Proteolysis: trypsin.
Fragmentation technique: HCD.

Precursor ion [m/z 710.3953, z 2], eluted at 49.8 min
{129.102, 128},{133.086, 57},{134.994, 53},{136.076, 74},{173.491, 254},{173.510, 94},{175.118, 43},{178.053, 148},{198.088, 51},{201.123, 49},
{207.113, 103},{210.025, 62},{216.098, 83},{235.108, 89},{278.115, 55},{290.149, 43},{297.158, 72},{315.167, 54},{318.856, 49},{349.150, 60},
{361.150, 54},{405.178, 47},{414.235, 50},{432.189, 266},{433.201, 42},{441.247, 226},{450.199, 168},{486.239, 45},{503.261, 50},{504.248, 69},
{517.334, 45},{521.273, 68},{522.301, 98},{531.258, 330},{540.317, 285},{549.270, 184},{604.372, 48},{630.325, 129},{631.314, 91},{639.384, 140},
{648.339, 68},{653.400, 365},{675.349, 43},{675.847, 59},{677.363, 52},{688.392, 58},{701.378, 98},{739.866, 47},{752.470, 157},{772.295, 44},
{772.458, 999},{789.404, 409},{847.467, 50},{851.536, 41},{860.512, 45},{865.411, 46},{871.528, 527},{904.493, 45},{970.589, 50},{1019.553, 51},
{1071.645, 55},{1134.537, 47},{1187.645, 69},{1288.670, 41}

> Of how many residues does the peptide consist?
Its length is 14 residues.

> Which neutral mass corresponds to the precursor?
1418.776 Da, the result of (m/z minus 1.00728) times 2.

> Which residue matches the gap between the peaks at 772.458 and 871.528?
The spacing comes out at 99.070. That corresponds to valine (V), residue mass 99.068.

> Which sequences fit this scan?
1) AYNTVVPASGKVLT (99%)

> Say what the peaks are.
imm. Y 136.076
NT-H2O internal 198.088
TV internal 201.123
a2 207.113
NT internal 216.098
b2 235.108
YN internal 278.115
NTV-H2O internal 297.158
NTV internal 315.167
b3 349.150
NTVV internal 414.235
b4-H2O 432.189
PASGK internal 441.247
b4 450.199
y5 517.334
a5 521.273
b5-H2O 531.258
PASGKV internal 540.317
b5 549.270
y6 604.372
b6-H2O 630.325
b6-NH3 631.314
b6 648.339
y8 772.458
y9 871.528
y10 970.589
y11 1071.645
b12 1187.645